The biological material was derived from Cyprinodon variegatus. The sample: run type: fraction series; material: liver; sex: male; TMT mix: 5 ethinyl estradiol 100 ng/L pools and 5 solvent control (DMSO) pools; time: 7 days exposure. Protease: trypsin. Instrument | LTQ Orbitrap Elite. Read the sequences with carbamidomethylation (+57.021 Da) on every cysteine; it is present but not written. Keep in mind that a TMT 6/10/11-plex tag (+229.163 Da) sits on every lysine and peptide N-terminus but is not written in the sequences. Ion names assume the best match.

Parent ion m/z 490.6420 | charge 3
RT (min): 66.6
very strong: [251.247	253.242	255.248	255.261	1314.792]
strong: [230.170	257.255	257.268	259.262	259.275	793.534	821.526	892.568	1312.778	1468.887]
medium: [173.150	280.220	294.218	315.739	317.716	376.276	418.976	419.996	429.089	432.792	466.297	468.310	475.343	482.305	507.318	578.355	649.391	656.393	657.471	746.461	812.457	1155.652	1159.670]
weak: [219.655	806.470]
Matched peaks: y1 +K 376.276, y2 +M 507.318, y3 +A 578.355, y4 +A 649.391, y5 +Y 812.457, b1 2+ +K 294.218, b3 +AY 821.526, b4 +A 892.568, b5 2+ +A 482.305, a3 793.534, cleaved tag 230.170
First choice: KAYAAMK
Match confidence: 0.90
Modified residues: only the fixed ones
Chemical formula: C59[13C]12H119N12[15N]3O15S
Monoisotopic mass: 1468.9044 Da
Share of listed intensity explained: 20%
Bond coverage: 6 of 6
Taxon: Cyprinodon variegatus
Precursor neutral mass: 1468.904 Da